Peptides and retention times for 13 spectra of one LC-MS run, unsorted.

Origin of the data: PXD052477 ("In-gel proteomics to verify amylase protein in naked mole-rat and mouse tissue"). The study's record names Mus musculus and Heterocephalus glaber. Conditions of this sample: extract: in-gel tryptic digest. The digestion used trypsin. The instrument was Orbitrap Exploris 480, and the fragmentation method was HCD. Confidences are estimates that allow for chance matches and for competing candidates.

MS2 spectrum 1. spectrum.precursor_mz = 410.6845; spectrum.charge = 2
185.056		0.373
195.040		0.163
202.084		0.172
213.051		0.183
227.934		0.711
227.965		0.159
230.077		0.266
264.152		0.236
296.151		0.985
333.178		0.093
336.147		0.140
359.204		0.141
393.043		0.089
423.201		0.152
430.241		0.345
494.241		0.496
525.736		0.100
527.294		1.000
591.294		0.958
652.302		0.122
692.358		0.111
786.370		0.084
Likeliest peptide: DNPAM(ox)TR 95%
Explained peaks:
202.084	a2
213.051	b2-17
230.077	b2
264.152	y5-64^2
296.151	y5^2
359.204	y3-64
423.201	y3
430.241	y4-64
494.241	y4
527.294	y5-64
591.294	y5
Eluted at 7.6 min

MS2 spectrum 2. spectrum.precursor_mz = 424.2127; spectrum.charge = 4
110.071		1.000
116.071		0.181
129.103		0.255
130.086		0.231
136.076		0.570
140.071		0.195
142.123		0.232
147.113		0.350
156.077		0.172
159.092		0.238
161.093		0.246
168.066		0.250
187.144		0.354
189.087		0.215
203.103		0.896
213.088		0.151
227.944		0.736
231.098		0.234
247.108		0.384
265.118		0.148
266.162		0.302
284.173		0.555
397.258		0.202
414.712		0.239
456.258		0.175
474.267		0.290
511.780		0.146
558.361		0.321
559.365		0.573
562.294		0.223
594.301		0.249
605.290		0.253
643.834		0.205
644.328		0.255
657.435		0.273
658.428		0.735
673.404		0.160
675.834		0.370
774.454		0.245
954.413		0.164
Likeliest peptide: LTEYM(ox)EHTYLIHK 99%
Explained peaks:
110.071	imm H
129.103	y1-18
130.086	y1-17
136.076	imm Y
147.113	y1
187.144	a2
266.162	y2-18
284.173	y2
397.258	y3
456.258	y7^2
511.780	y8-18^2
594.301	y9^2
643.834	y10-64^2
673.404	y5
675.834	y10^2
774.454	y6
Eluted at 27.9 min

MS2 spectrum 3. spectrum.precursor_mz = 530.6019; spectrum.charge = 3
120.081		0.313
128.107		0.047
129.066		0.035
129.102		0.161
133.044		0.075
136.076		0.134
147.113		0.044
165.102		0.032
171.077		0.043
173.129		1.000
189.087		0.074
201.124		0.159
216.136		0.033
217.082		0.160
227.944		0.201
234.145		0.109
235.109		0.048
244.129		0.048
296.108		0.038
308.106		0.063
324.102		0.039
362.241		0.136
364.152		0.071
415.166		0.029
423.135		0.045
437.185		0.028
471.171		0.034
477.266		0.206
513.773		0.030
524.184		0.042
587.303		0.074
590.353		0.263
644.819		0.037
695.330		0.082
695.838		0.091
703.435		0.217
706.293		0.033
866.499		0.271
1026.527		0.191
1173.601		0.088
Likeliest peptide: TVTDFC(cam)YLLDKSK 99%
Explained peaks:
120.081	imm F
129.102	y1-18
133.044	imm C(cam)
136.076	imm Y
147.113	y1
173.129	a2
189.087	int TD-28
201.124	b2
216.136	y2-18
217.082	int TD
234.145	y2
244.129	int DK
296.108	int C(cam)Y-28
308.106	int FC(cam)
324.102	int C(cam)Y
362.241	y3
364.152	int TDF
423.135	int DFC(cam)
437.185	int C(cam)YL
471.171	int FC(cam)Y
477.266	y4
513.773	y8^2
524.184	int TDFC(cam)
587.303	y9^2
590.353	y5
644.819	y10^2
703.435	y6
706.293	b6-18
866.499	y7
1026.527	y8
1173.601	y9
Eluted at 42.2 min

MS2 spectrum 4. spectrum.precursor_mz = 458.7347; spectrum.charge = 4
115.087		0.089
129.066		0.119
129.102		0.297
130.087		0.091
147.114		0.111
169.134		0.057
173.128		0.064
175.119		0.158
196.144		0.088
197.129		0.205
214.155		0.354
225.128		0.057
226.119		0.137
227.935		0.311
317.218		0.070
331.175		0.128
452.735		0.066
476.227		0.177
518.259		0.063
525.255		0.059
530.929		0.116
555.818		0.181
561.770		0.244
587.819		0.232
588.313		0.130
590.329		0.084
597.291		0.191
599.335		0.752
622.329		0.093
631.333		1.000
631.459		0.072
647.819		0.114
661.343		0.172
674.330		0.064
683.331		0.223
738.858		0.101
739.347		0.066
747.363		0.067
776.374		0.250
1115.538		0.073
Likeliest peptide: QIPQATASMKDGKWDR 99%
Explained peaks:
175.119	y1
214.155	a2
331.175	y5^2
452.735	y7^2
476.227	y3
518.259	y8^2
530.929	y14^3
561.770	y9^2
597.291	y10^2
647.819	y11^2
661.343	y5
674.330	y12-18^2
683.331	y12^2
738.858	y13-17^2
747.363	y13^2
776.374	y6
Eluted at 27.1 min

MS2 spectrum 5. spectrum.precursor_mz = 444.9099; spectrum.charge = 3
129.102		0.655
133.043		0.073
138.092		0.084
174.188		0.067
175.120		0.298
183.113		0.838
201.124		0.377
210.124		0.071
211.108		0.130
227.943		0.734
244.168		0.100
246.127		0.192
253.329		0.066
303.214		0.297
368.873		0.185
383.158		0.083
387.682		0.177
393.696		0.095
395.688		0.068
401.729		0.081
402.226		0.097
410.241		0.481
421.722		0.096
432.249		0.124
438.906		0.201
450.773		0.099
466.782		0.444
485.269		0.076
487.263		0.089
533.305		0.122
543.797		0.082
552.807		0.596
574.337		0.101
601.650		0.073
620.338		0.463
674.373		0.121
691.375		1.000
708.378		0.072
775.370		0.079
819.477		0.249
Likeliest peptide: EVGDIKASTEKR 99%
Explained peaks:
175.120	y1
201.124	a2
211.108	b2-18
303.214	y2
368.873	y10^3
383.158	b4-18
401.729	y7-17^2
410.241	y7^2
438.906	parent-18^3
466.782	y8^2
533.305	y4
543.797	y10-18^2
552.807	y10^2
620.338	y5
691.375	y6
819.477	y7
Eluted at 13.3 min

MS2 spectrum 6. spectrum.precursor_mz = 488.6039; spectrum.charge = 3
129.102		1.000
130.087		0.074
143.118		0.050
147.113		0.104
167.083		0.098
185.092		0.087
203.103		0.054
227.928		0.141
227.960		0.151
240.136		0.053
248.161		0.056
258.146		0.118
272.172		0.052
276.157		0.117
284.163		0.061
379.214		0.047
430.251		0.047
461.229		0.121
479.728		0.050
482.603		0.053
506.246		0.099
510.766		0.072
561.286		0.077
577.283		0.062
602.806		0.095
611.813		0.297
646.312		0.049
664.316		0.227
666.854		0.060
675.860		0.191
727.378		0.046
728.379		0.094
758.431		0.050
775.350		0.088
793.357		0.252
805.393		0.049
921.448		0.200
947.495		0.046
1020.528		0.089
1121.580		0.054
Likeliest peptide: IKTTVKESATEEK 99%
Explained peaks:
129.102	y1-18
130.087	y1-17
147.113	y1
203.103	y3^2
258.146	y2-18
276.157	y2
461.229	y8^2
482.603	parent-18^3
506.246	y4
510.766	y9^2
561.286	y10^2
577.283	y5
602.806	y11-18^2
611.813	y11^2
646.312	y6-18
664.316	y6
666.854	y12-18^2
675.860	y12^2
775.350	y7-18
793.357	y7
921.448	y8
1020.528	y9
1121.580	y10
Eluted at 10.9 min

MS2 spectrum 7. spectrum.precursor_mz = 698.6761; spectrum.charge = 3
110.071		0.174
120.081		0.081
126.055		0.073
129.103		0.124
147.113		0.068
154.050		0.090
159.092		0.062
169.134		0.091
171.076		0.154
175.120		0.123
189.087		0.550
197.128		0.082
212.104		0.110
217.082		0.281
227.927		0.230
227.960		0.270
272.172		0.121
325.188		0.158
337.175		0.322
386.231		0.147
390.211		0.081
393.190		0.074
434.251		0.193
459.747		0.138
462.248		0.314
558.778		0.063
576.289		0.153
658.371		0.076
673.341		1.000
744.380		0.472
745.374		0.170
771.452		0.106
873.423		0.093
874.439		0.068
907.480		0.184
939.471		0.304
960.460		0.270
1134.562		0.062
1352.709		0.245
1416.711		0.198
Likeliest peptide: SEPNLHPVLM(ox)SEAPWNTR 99%
Explained peaks:
110.071	imm H
159.092	imm W
169.134	int PV-28
175.120	y1
189.087	a2
197.128	int PV
212.104	int PN
217.082	b2
325.188	int PNL
337.175	y5^2
390.211	y3
462.248	int PNLH
558.778	b10-18^2
576.289	y4
658.371	int PNLHPV
673.341	y5
744.380	y6
873.423	y7
874.439	b8
939.471	y16^2
960.460	y8
1134.562	b10
Eluted at 40.3 min

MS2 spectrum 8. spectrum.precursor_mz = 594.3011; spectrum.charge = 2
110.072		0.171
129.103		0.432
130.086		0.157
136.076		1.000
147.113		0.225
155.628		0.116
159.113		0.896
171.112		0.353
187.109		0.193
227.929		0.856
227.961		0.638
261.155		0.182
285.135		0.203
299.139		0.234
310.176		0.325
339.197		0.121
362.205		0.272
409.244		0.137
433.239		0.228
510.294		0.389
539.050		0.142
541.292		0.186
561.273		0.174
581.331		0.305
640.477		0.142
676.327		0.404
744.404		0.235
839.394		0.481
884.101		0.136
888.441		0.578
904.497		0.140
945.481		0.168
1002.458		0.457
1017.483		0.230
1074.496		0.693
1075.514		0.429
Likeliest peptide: LGEGSYATVYK 99%
Explained peaks:
129.103	y1-18
130.086	y1-17
136.076	imm Y
147.113	y1
171.112	b2
310.176	y2
409.244	y3
510.294	y4
581.331	y5
744.404	y6
888.441	y8
1017.483	y9
1074.496	y10
Eluted at 29.0 min

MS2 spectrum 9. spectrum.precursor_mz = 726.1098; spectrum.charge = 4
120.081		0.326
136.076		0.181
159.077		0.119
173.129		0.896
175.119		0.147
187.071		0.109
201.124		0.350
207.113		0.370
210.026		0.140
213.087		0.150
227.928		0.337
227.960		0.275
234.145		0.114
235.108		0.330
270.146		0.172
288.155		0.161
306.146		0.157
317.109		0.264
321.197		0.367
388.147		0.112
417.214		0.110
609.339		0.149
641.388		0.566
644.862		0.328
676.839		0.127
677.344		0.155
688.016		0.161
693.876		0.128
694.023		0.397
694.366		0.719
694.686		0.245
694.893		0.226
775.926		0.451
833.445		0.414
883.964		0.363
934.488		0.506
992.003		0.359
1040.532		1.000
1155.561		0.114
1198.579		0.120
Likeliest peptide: SISFASGGDPDTTDYVAYVAKDPVNRR 99%
Explained peaks:
120.081	imm F
136.076	imm Y
159.077	int AS
173.129	a2
175.119	y1
201.124	b2
207.113	int SF-28
213.087	int DP
235.108	int SF
270.146	b3-18
288.155	b3
306.146	int SFA
317.109	int SGGD
321.197	y5^2
417.214	b4-18
609.339	y10^2
641.388	y5
644.862	y11^2
694.023	y18^3
775.926	y13^2
833.445	y14^2
883.964	y15^2
934.488	y16^2
992.003	y17^2
1040.532	y18^2
1198.579	y22^2
Eluted at 41.7 min

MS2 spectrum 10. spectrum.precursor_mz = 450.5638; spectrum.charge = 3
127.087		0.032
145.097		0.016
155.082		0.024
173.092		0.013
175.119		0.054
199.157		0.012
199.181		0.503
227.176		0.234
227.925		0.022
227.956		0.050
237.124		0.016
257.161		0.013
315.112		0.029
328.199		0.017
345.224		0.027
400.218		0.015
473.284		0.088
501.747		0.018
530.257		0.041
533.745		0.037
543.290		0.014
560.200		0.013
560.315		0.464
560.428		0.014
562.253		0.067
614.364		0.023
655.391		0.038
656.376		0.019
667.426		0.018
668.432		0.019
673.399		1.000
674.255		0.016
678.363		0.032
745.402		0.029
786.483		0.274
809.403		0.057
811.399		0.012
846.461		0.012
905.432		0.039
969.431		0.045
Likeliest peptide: LLGPC(cam)MDIM(ox)KR 95%
Explained peaks:
175.119	y1
199.181	a2
227.176	b2
315.112	int GPC(cam)
501.747	y8-64^2
530.257	y9-64^2
533.745	y8^2
562.253	y9^2
614.364	y5-64
678.363	y5
745.402	y6-64
809.403	y6
905.432	y7-64
969.431	y7
Eluted at 33.8 min

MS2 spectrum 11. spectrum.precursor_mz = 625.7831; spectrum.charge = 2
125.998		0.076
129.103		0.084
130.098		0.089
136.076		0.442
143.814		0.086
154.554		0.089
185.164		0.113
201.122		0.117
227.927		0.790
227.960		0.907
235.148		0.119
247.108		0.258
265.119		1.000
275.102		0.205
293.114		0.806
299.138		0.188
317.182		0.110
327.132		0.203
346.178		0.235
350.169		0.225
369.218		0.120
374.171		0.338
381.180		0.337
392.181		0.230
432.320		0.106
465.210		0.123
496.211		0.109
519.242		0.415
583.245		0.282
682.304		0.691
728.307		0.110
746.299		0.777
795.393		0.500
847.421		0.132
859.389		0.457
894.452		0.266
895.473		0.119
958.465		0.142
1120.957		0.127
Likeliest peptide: EYVLYSDSM(ox)K 99%
Explained peaks:
129.103	y1-18
136.076	imm Y
265.119	a2
275.102	b2-18
293.114	b2
317.182	y3-64
374.171	b3-18
381.180	y3
392.181	b3
496.211	y4
519.242	y5-64
583.245	y5
682.304	y6-64
728.307	y6-18
746.299	y6
795.393	y7-64
859.389	y7
894.452	y8-64
958.465	y8
Eluted at 29.2 min

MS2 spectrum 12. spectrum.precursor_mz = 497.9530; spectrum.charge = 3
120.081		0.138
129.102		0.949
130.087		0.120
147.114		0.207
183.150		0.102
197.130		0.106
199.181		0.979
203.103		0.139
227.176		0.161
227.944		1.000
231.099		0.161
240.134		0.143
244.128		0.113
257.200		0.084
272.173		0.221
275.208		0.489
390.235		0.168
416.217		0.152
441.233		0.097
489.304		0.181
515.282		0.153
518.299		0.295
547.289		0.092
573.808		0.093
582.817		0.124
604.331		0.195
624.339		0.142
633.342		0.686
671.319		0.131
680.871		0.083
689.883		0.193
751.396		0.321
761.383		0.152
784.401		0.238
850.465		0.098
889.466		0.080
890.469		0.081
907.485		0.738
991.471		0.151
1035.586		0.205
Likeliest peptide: IITEKGVFDVDKK 99%
Explained peaks:
120.081	imm F
129.102	y1-18
130.087	y1-17
147.114	y1
199.181	a2
203.103	int TE-28
227.176	b2
231.099	int TE
244.128	int DK
275.208	y2
390.235	y3
416.217	int TEKG
489.304	y4
518.299	y9^2
573.808	y10-18^2
582.817	y10^2
604.331	y5
624.339	y11-18^2
633.342	y11^2
680.871	y12-18^2
689.883	y12^2
751.396	y6
850.465	y7
890.469	y8-17
907.485	y8
1035.586	y9
Eluted at 30.4 min

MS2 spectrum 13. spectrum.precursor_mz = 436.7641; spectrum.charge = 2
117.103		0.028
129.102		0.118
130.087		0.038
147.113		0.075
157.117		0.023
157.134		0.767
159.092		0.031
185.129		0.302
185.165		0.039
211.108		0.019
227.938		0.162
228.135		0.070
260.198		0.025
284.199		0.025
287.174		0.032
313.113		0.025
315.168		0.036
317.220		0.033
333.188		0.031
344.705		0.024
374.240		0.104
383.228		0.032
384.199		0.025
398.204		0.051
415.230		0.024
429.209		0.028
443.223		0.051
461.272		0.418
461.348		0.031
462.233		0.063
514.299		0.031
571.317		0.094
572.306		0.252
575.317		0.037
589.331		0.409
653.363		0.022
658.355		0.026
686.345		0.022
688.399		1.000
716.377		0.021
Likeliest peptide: AIVQSGGIK 99%
Explained peaks:
129.102	y1-18
130.087	y1-17
147.113	y1
157.134	a2
185.129	b2
228.135	int VQ
260.198	y2
284.199	b3
315.168	int VQS
317.220	y3
344.705	y7^2
374.240	y4
461.272	y5
571.317	y6-18
572.306	y6-17
589.331	y6
688.399	y7
Eluted at 21.3 min